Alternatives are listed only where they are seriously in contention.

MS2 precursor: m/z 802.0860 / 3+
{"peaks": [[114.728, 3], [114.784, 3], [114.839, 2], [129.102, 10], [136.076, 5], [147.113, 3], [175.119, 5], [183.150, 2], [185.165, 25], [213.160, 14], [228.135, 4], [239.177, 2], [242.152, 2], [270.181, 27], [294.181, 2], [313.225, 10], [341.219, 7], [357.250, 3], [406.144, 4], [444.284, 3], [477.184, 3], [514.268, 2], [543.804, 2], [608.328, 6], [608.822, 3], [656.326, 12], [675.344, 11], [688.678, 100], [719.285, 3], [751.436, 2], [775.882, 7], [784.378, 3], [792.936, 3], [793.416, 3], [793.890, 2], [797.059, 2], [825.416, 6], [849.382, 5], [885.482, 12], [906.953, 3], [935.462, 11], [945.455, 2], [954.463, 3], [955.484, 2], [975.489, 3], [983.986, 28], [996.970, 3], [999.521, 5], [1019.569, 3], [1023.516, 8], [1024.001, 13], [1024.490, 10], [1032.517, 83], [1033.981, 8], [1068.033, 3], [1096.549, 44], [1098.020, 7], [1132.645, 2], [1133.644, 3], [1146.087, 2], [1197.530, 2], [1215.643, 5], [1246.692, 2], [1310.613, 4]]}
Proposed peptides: {"LVGAPPGYVGYDEGGQLTEAVRR": 0.99}
Formula: C106H166N30O34
Share of listed intensity explained: 55%
Backbone bonds with an ion: 12 of 22
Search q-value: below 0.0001
Protein: Chaperone protein ClpB (clpB, F0R9X4)
Residues: 644-666
Organism: Cellulophaga lytica
Order not fixed by the main ion series: G10-D12, G14-R22
Peaks accounted for: 175.119 is y1; 543.804 is y10(2+); 1215.643 is y11; 608.328 is y11(2+); 775.882 is y14(2+); 825.416 is y15(2+); 906.953 is y16(2+); 935.462 is y17(2+); 983.986 is y18(2+); 1032.517 is y19(2+); 1068.033 is y20(2+); 1096.549 is y21(2+); 1146.087 is y22(2+); 213.160 is b2; 270.181 is b3; 341.219 is b4; 1023.516 is y19-H2O(2+); 1024.001 is y19-NH3(2+); 185.165 is a2; 313.225 is a4; 228.135 is internal VGA; 242.152 is internal QL; 514.268 is internal PPGYV; 136.076 is imm. Y

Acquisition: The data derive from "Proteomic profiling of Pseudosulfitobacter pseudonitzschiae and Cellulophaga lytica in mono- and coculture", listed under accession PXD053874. Species listed for the study: Cellulophaga lytica and Pseudosulfitobacter pseudonitzschiae. Conditions of this sample: material: cells from agar colonies; medium: RMAR agar (1.2% agar). Digest: trypsin. Measured on Orbitrap Exploris 480 (HCD).